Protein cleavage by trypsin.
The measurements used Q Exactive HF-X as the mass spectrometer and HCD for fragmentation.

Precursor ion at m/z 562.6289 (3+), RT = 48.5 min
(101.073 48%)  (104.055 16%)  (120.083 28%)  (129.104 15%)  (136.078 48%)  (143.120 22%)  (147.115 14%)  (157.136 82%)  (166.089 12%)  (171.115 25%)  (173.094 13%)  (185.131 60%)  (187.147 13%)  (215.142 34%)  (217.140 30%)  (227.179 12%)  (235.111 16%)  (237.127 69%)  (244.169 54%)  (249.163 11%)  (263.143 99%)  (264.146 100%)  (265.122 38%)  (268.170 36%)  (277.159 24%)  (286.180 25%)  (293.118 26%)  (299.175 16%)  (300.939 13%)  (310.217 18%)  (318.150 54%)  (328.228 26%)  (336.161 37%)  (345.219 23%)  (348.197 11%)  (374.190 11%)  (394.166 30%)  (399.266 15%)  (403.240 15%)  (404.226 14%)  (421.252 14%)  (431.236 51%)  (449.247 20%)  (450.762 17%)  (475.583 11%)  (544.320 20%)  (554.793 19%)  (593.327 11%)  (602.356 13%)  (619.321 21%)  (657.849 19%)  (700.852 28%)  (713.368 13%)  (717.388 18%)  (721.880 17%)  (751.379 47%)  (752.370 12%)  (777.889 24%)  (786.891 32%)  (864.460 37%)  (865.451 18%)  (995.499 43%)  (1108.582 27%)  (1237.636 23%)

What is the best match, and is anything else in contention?
IATYELMFDKETPK (99%)

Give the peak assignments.
104.055	imm(M)
120.083	imm(F)
129.104	y1-H2O
136.078	imm(Y)
147.115	y1
157.136	a2
173.094	AT internal
185.131	b2
237.127	TY-CO internal
244.169	y2
265.122	TY internal
268.170	b3-H2O
286.180	b3
293.118	YE internal
318.150	ATY-H2O internal
336.161	ATY internal
345.219	y3
394.166	TYE internal
421.252	a4
431.236	b4-H2O
449.247	b4
554.793	y9^2
602.356	y5
619.321	y10^2
700.852	y11^2
717.388	y6
751.379	y12^2
777.889	y13-H2O^2
786.891	y13^2
864.460	y7
995.499	y8
1108.582	y9
1237.636	y10